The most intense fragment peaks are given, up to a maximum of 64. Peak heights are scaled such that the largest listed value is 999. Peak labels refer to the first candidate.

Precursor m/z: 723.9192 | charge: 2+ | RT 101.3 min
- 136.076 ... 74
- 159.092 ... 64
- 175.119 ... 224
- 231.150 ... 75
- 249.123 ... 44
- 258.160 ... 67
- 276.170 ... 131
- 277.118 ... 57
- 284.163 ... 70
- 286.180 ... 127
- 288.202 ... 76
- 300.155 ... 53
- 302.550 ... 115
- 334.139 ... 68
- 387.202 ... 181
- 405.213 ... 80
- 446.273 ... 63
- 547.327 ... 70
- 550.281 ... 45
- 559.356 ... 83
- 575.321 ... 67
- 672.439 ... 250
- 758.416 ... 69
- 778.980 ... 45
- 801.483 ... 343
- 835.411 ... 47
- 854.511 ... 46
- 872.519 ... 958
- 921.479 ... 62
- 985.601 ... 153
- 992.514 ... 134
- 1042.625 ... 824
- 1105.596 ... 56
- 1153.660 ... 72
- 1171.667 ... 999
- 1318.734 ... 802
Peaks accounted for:
m/z 175.119: y1 +R
m/z 288.202: y2 +I
m/z 446.273: y4 +SA
m/z 559.356: y5 +I
m/z 672.439: y6 +I
m/z 801.483: y7 +E
m/z 872.519: y8 +A
m/z 985.601: y9 +I
m/z 1042.625: y10 +G
m/z 1171.667: y11 +E
m/z 1318.734: y12 +F
m/z 276.170: b2 +KF
m/z 405.213: b3 +E
m/z 575.321: b5 +GI
m/z 854.511: y8-H2O
m/z 1153.660: y11-H2O
m/z 258.160: b2-H2O
m/z 387.202: b3-H2O
m/z 547.327: a5
m/z 249.123: FE-CO internal
m/z 277.118: FE internal
m/z 300.155: EGI internal
m/z 334.139: FEG internal
Candidate sequences:
1) KFEGIAEIISAIR (prob. 0.99)
PTMs: none; Chemical formula: C66H111N17O19; Theoretical neutral mass: 1445.8242 Da; Intensity explained: 85%; Bond coverage: 11 of 12; Source protein: S-methyl-5-thioribose kinase (KK1_008044, A0A151U7P3); Location: 403-415; Residues whose order the peaks leave open: S10-A11

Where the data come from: Sample source (organism): Cajanus cajan. Sample conditions: material: leaf. Proteolysis was carried out with trypsin. The measurements were made on Q Exactive HF.